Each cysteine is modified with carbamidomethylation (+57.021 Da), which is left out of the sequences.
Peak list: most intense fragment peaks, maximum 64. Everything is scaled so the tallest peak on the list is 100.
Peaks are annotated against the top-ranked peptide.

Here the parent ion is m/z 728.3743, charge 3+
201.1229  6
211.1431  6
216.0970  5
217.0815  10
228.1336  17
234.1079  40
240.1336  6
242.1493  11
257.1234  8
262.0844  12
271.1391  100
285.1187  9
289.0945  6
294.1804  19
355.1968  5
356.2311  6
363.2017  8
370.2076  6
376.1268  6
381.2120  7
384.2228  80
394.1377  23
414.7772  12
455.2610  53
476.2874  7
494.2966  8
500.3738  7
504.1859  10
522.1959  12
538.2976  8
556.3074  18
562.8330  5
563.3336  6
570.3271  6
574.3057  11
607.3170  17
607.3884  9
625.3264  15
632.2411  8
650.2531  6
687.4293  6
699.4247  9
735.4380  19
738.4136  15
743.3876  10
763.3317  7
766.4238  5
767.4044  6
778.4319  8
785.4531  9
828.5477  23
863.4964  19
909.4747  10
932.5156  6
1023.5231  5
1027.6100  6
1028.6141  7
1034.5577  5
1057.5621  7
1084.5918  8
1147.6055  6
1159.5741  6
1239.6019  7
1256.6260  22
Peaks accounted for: 234.1079 [y2 +TN]; 394.1377 [y3 +C]; 522.1959 [y4 +Q]; 650.2531 [y5 +Q]; 763.3317 [y6 +L]; 1159.5741 [y10]; 1256.6260 [y11 +P]; 271.1391 [b2 +[Carbamyl]-VQ]; 384.2228 [b3 +L]; 455.2610 [b4 +A]; 556.3074 [b5 +T]; 216.0970 [y2-H2O]; 217.0815 [y2-NH3]; 376.1268 [y3-H2O]; 504.1859 [y4-H2O]; 632.2411 [y5-H2O]; 1239.6019 [y11-NH3]; 538.2976 [b5-H2O]; 625.3264 [b6-H2O]; 738.4136 [b7-H2O]; 909.4747 [b9-H2O]; 356.2311 [a3]; 201.1229 [int(SI)]; 242.1493 [int(QL)]; 257.1234 [int(QQ)]; 262.0844 [int(CT)]; 289.0945 [int(QC)]; 294.1804 [int(PPV)]; 370.2076 [int(LQQ)]; 381.2120 [int(PPVS)]; 494.2966 [int(PPVSL)]
Best candidate: [Carbamyl]-VQLATSIGNPPVSLLQQCTN (confidence 99%)
Chemical formula: C92H155N27O32S | Monoisotopic mass: 2182.1052 Da | Matched intensity: 65% | Protein match: General vesicular transport factor p115 (USO1, O60763) | Taxon: Homo sapiens | Neutral mass: 2182.101 Da

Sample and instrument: Sample: Homo sapiens. Experimental condition: strain: BT-474; material: cultured breast cancer cells; extract: full proteome, hydrophilic strong anion exchange fractionation; fraction: 4. Fragmented using HCD.